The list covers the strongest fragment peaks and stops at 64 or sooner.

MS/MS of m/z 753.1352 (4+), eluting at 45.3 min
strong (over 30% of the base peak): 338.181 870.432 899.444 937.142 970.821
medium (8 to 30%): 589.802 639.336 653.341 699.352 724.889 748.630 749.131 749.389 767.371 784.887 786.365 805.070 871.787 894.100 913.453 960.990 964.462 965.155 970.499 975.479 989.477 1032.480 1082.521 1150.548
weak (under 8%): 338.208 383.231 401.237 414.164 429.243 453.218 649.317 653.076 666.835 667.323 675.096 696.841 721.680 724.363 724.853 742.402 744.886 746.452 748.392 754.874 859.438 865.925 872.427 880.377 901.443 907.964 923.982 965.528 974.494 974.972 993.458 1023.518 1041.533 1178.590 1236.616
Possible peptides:
* VTLSPVLHVN(deam)ADDAEAVVHAVSFALDYR (confidence 90%)
Monoisotopic mass: 3008.5244 Da
Precursor error: -4.2 ppm
Bonds covered: 14 of 27
Neutral mass: 3008.512 Da
Residues whose order the peaks leave open: P5-V6, A11-V17, V21-D26, Y27-R28
Assignments: 338.181 y2; 383.231 b4-H2O; 401.237 b4; 589.802 y10++; 639.336 y11++; 721.680 y20+++; 748.630 precursor-H2O++++; 767.371 y21+++; 805.070 y22+++; 870.432 y24+++; 899.444 y25+++; 907.964 b18-NH3++; 937.142 y26+++; 970.499 y8; 970.821 y27+++; 974.972 y18++; 975.479 y18++ M+1; 1023.518 y9-H2O; 1032.480 y19++; 1041.533 y9; 1150.548 y21++; 1178.590 y10

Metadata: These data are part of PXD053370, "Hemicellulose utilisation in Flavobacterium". In terms of species, the sample is from Flavobacterium sp. F52. Conditions of this sample: strain: DSM2064 (UW101); material: whole cells; medium: minimal A medium with xyloglucan. The digesting enzyme was trypsin. MS used: Orbitrap Fusion.